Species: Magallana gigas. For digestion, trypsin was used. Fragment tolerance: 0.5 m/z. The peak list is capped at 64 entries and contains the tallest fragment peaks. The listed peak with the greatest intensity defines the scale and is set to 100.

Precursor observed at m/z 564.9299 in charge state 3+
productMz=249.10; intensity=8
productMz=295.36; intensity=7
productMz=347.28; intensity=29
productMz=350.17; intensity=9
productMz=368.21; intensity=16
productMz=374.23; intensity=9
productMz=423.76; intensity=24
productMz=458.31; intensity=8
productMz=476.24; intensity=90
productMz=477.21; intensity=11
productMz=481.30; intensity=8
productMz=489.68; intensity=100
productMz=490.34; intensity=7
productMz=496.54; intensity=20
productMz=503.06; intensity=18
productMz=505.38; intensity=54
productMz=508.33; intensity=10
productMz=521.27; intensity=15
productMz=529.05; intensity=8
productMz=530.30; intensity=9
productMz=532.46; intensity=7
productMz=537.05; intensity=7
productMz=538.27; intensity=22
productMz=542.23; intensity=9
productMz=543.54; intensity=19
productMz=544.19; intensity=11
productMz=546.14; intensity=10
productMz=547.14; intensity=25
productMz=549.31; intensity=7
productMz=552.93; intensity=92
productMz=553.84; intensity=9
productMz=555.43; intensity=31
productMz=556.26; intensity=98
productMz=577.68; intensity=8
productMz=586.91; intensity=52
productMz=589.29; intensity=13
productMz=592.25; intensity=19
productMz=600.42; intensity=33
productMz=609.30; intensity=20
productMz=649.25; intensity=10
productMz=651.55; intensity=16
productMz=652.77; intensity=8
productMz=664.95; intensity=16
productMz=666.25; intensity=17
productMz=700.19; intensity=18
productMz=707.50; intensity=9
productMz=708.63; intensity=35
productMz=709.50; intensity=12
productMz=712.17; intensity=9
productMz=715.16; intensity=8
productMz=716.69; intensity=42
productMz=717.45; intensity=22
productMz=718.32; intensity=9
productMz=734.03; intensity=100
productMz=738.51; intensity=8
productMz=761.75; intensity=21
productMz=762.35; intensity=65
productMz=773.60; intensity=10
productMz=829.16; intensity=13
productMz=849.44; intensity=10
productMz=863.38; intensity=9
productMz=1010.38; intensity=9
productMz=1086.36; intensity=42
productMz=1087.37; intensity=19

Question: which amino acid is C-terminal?
Residue: arginine (R).

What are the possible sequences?
1) EFDEYYKELETAR	very high

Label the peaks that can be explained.
- 552.93: b8(2+)
- 476.24: y4
- 505.38: y8(2+)
- 586.91: y9(2+)
- 708.63: y11(2+)
- 600.42: b9-H2O(2+)
- 347.28: y3
- 423.76: y7(2+)
- 609.30: b9(2+)
- 666.25: b5-H2O
- 651.55: y10(2+)
- 664.95: b10-H2O(2+)
- 521.27: b4
- 589.29: y5
- 477.21: y4 M+1
- 374.23: b3-H2O
- 249.10: a2
- 458.31: y4-H2O
- 577.68: y9-H2O(2+)
- 295.36: y5(2+)

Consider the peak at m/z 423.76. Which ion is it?
m/z 423.76 is identified as y7(2+), representing the last 7 residues (KELETAR), charge 2+.

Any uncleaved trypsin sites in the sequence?
Count: 1. Location: after K7.

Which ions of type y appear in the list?
y3, y4, y5, y7, y8, y9, y10 and y11.